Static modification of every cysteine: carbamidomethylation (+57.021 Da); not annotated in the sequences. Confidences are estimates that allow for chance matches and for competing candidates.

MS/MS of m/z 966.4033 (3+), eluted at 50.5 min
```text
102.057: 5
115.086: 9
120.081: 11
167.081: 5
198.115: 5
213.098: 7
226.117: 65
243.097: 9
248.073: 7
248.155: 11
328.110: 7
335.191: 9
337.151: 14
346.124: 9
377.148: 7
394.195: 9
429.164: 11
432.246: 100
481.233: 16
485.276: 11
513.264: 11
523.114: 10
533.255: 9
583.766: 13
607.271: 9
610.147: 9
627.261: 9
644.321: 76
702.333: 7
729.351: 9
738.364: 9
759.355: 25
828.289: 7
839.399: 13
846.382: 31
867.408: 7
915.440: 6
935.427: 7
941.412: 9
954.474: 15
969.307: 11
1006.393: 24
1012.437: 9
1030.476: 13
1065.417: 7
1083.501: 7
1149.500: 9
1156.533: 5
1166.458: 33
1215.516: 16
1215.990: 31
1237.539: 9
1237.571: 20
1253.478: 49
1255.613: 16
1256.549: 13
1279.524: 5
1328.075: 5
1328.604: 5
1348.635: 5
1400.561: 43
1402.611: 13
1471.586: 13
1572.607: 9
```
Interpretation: [+42.0106]-AEPQPASSGLTDETAFSCCSDPDPSTK (confident)
Calculated mass: 2896.2015 Da
Explained intensity: 61%
Bond coverage: 16 of 26
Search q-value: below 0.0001
Observed mass: 2896.188 Da
Order taken from the database: A1-E2, P5-G9, L10-E13, P22-D23, T26-K27
Fragment annotation: 432.246 y4, 644.321 y6, 226.117 PQ internal, 1253.478 y11, 1400.561 y12, 1166.458 y10, 846.382 y8, 759.355 y7, 1006.393 y9, 1215.516 y23^2, 1471.586 y13, 839.399 a9, 513.264 PASSGL internal, 248.155 y2, 120.081 imm. F, 243.097 b2, 335.191 y3, 1572.607 y14, 346.124 TDE internal, 627.261 y11^2, 867.408 b9, 328.110 DPD internal, 248.073 SC internal, 1279.524 y24^2, 1328.075 y25^2, 102.057 imm. E

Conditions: For digestion, trypsin was used.